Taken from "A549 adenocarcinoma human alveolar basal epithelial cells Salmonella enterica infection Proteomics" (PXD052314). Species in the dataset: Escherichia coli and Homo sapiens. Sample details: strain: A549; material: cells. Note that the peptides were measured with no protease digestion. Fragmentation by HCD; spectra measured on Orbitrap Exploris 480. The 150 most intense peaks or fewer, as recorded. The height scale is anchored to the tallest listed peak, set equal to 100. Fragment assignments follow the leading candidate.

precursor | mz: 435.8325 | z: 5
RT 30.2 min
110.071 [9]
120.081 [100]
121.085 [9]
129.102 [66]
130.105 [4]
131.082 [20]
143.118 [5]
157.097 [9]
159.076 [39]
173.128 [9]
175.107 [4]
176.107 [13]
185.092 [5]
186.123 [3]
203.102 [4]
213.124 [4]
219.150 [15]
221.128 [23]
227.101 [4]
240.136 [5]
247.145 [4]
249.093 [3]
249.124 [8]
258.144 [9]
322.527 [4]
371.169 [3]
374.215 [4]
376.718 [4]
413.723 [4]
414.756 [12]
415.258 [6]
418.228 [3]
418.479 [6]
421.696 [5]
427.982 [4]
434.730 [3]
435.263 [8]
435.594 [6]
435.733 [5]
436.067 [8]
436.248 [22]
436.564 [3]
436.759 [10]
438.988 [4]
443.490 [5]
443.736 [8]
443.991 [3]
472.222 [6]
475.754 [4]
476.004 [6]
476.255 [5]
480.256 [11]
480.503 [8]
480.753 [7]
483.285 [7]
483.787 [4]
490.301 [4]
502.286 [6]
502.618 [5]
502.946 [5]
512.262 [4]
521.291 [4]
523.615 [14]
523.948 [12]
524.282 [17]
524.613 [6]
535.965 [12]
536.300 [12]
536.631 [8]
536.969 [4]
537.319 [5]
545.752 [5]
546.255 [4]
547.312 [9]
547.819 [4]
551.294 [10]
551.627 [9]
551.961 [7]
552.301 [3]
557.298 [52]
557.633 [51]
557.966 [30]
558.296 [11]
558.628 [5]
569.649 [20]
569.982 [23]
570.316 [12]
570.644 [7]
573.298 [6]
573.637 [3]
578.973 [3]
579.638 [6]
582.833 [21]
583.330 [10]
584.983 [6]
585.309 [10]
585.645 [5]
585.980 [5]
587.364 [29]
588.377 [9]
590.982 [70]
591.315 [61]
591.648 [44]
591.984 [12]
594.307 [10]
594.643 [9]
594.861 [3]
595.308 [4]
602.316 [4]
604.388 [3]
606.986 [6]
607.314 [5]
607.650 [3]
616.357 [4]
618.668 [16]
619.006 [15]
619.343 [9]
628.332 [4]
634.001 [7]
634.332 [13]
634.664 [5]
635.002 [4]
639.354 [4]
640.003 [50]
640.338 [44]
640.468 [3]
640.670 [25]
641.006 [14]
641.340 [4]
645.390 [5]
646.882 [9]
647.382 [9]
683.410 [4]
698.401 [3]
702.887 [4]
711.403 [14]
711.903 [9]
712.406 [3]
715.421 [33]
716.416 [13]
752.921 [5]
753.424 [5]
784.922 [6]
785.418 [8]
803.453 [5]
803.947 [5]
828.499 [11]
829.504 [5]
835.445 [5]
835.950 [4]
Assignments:
* 587.364 = y6
* 715.421 = y7 +Q
* 828.499 = y8 +L
* 414.756 = y8(2+)
* 483.285 = y9(2+) +H
* 322.527 = y9(3+)
* 547.312 = y11(2+) +GA
* 582.833 = y12(2+) +A
* 646.882 = y13(2+) +K
* 711.403 = y14(2+) +E
* 784.922 = y15(2+) +M(+15.99)
* 523.615 = y15(3+)
* 835.445 = y16(2+) +T
* 557.298 = y16(3+)
* 590.982 = y17(3+) +T
* 640.003 = y18(3+) +F
* 159.076 = b2 +TG
* 258.144 = b3 +V
* 698.401 = y7-17
* 702.887 = y14-17(2+)
* 752.921 = y15-64(2+)
* 240.136 = b3-18
* 131.082 = a2
* 129.102 = int GV-28
* 157.097 = int GV
* 175.107 = int TT-28
* 185.092 = int TT-18
* 203.102 = int TT
* 219.150 = int VF-28
* 221.128 = int FT-28
* 247.145 = int VF
* 249.124 = int FT
* 110.071 = immonium H
* 120.081 = immonium F
* 121.085 = immonium F iso1
* 130.105 = int GV-28 iso1
* 415.258 = y8(2+) iso1
* 483.787 = y9(2+) iso1
* 523.948 = y15(3+) iso1
* 524.282 = y15(3+) iso2
* 524.613 = y15(3+) iso3
* 547.819 = y11(2+) iso1
* 557.633 = y16(3+) iso1
* 557.966 = y16(3+) iso2
* 558.296 = y16(3+) iso3
* 583.330 = y12(2+) iso1
* 591.315 = y17(3+) iso1
* 591.648 = y17(3+) iso2
* 591.984 = y17(3+) iso3
* 640.338 = y18(3+) iso1
* 640.670 = y18(3+) iso2
* 641.006 = y18(3+) iso3
* 647.382 = y13(2+) iso1
* 711.903 = y14(2+) iso1
* 712.406 = y14(2+) iso2
* 753.424 = y15-64(2+) iso1
* 785.418 = y15(2+) iso1
* 829.504 = y8 iso1
* 835.950 = y16(2+) iso1
Best match: TGVFTTM(+15.99)EKAGAHLQGGAKRV
Certainty: near certain, 99%
Calculated monoisotopic mass: 2174.1266 Da | Precursor error: -0.2 ppm | Cleavages seen: 13 of 20 | Protein: Glyceraldehyde-3-phosphate dehydrogenase (GAPDH, P04406) | Species: Homo sapiens | Precursor neutral mass: 2174.126 Da | Order not fixed by the main ion series: T1-G2, G11-A12, G16-V21